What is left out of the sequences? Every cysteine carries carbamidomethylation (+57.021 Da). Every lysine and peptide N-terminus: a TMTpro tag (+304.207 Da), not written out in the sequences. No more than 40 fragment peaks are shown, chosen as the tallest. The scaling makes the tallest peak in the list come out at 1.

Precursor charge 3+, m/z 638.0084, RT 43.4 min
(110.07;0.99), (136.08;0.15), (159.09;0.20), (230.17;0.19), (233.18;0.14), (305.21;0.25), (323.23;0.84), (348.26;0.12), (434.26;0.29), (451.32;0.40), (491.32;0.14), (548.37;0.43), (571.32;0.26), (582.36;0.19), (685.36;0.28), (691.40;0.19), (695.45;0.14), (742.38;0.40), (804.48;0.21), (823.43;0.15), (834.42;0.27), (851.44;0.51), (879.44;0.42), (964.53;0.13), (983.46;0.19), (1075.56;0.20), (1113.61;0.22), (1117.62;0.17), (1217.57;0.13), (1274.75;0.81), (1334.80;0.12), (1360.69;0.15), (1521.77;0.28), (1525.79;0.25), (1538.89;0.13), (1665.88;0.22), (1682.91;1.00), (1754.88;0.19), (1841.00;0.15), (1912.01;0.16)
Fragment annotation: y1 +K at 451.32, y2 +M at 582.36, y3 +L at 695.45, b5 at 823.43, b6 +C at 983.46, b8 +PH at 1217.57, precursor at 1912.01, imm H at 110.07, whole tag at 305.21
Proposed sequence: TVSCACPHLMK - 99%
PTMs: only the fixed ones; Molecular formula: C69[13C]14H140N18[15N]4O22S3; Theoretical neutral mass: 1911.0026 Da; Matched intensity: 22%; Backbone bonds with an ion: 5 of 10; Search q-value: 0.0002; From protein: Prolow-density lipoprotein receptor-related protein 1 (Lrp1, G3V928); Location: 1561-1571; Observed mass: 1911.003 Da

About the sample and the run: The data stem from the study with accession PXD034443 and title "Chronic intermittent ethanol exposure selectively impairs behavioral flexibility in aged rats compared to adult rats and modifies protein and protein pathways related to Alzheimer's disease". Source species: Rattus norvegicus. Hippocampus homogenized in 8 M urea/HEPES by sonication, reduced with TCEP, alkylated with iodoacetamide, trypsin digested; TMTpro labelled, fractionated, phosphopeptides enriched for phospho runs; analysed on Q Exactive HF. Sample details: material: hippocampus; time: aged (70 weeks old at start); tmt mix: ethanol gavage and water gavage rats; fraction: 10. For digestion, trypsin was used. Measurements were performed with Q Exactive HF as the instrument.